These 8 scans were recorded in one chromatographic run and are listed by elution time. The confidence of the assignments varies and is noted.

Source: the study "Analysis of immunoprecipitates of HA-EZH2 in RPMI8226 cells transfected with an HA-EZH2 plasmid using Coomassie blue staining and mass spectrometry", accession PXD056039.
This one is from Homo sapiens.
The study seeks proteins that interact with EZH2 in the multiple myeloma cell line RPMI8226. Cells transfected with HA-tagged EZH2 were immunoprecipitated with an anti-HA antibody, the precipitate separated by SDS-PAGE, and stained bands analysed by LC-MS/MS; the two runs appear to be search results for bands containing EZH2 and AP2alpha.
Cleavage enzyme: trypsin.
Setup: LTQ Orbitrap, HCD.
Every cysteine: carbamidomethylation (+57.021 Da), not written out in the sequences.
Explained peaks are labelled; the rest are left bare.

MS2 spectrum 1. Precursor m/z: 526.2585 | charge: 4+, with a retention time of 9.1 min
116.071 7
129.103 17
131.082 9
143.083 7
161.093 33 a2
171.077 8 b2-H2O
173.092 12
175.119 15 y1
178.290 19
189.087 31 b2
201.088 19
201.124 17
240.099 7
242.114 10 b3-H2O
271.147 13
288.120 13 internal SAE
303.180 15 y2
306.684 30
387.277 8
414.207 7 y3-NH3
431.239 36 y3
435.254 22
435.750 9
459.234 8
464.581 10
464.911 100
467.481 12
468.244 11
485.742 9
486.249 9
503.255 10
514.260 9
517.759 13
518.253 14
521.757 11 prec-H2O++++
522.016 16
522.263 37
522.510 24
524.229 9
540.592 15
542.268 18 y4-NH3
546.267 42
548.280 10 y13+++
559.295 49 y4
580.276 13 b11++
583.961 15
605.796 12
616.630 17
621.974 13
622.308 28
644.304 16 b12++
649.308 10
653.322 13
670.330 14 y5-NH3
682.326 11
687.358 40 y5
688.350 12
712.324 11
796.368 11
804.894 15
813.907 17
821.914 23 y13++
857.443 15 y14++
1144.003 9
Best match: TSAEAPSHHLQQQQQQQR
Est. probability: 0.99
Precursor error: -0.0 ppm | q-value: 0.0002 | Species: Homo sapiens

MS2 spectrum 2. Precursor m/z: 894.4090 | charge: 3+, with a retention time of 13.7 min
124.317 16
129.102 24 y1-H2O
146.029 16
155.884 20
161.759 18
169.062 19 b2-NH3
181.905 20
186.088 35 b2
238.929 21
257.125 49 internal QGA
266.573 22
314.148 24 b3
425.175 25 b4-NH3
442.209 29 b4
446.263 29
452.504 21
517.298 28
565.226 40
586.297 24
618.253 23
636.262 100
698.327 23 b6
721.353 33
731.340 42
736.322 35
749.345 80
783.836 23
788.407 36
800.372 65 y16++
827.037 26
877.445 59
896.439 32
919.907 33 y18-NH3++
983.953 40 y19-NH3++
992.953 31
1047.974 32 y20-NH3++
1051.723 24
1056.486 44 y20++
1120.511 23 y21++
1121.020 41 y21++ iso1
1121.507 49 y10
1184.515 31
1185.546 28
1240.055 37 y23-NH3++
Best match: GQQQQQQQQGAVGHGYYM[Oxidation]AGGTSQK
Est. probability: 0.90
Precursor error: +0.1 ppm | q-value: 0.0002 | Species: Homo sapiens

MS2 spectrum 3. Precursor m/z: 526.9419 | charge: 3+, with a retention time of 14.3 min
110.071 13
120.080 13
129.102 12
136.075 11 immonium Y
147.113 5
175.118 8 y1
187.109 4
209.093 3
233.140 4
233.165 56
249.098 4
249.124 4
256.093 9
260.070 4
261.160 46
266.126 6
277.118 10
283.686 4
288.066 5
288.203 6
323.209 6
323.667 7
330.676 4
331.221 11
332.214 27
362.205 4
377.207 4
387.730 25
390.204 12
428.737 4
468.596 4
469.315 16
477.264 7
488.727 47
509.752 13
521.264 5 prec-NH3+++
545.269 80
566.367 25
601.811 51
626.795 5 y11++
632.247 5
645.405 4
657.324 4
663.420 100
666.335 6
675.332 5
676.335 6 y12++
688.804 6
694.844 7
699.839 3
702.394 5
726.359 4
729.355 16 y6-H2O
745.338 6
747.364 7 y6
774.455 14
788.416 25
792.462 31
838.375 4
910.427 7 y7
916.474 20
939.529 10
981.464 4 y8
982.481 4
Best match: KVVGDVAYDEAKER
Est. probability: 0.70

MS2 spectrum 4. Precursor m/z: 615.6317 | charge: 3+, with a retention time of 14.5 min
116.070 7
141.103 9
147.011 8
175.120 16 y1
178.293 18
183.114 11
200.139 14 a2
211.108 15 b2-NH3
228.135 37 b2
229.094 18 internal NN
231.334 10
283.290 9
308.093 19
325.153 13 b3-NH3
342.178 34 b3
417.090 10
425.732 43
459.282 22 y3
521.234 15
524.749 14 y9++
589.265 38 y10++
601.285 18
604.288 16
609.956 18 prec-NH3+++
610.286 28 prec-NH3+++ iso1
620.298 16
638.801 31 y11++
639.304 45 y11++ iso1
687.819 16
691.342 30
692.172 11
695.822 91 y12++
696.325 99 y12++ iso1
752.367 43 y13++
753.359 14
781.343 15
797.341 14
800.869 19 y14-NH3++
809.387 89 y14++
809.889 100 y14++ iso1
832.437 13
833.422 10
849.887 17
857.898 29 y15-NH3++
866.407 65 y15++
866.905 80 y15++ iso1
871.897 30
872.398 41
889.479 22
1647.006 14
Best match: INNLNVEENSSGDQRR
Est. probability: 0.99
Precursor error: -2.2 ppm | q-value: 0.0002 | Species: Homo sapiens

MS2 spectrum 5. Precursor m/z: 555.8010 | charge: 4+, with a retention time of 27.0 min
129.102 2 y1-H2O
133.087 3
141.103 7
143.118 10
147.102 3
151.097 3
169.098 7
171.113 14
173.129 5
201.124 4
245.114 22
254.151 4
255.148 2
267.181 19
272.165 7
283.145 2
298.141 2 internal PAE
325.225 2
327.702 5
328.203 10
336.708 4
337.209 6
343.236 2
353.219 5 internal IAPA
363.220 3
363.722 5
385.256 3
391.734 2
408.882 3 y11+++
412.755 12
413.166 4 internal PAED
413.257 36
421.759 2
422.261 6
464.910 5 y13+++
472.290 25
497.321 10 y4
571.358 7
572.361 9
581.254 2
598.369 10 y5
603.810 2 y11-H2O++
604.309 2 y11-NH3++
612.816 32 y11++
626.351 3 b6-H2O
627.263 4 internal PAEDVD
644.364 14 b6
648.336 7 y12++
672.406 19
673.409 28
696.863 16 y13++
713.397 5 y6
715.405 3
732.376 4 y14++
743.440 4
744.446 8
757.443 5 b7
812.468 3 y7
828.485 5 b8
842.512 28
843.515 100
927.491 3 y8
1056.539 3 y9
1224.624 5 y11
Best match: VKESSIIAPAPAEDVDTPPRK
Est. probability: 0.99
Precursor error: -2.2 ppm | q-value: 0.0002 | Species: Homo sapiens

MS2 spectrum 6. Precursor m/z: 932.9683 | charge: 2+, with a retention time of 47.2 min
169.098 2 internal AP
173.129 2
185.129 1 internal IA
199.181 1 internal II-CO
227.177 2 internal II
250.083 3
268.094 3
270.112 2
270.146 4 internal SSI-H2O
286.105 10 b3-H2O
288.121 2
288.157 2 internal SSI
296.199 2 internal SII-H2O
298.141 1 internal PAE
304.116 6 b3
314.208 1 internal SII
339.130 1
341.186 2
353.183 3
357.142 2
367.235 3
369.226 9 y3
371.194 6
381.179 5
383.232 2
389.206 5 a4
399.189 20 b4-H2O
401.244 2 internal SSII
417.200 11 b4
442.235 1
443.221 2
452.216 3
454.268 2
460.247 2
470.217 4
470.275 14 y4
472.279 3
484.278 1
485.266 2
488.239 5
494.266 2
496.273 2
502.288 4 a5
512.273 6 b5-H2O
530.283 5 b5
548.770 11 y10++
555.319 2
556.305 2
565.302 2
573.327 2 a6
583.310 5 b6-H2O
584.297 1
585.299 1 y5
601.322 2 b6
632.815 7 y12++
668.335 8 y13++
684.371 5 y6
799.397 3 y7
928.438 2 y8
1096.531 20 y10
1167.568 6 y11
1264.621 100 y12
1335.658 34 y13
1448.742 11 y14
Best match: ESSIIAPAPAEDVDTPPR
Est. probability: 0.99
Precursor error: +0.3 ppm | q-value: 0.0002 | Species: Homo sapiens

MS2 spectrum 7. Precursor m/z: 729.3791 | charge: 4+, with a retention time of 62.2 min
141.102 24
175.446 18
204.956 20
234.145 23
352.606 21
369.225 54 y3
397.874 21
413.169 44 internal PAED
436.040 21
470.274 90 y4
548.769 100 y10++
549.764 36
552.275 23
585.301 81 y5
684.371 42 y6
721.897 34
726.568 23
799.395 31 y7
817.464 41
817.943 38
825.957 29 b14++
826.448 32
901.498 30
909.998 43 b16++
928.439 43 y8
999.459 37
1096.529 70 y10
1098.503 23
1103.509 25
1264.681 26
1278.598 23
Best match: QVYEFRVKESSIIAPAPAEDVDTPPR
Est. probability: 0.90
Precursor error: +0.0 ppm | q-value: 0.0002 | Species: Homo sapiens

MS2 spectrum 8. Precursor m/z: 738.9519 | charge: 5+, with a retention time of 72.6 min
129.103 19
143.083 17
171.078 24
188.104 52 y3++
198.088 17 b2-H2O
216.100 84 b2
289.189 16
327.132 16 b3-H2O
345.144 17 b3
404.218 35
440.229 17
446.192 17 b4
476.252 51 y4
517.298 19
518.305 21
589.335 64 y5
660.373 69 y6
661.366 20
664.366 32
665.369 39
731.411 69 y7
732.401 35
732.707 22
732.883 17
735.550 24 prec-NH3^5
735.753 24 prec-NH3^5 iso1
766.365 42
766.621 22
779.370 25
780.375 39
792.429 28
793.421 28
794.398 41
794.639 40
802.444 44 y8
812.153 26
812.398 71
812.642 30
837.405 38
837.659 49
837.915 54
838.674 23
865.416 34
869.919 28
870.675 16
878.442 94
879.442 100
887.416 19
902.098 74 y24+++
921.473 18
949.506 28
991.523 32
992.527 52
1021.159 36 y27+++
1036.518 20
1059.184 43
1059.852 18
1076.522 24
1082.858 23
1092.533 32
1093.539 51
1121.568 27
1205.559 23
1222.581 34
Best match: NTETALDNKPCGPQCYQHLEGAKEFAAALTAER
Est. probability: 0.90
Precursor error: +0.8 ppm | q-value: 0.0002 | Species: Homo sapiens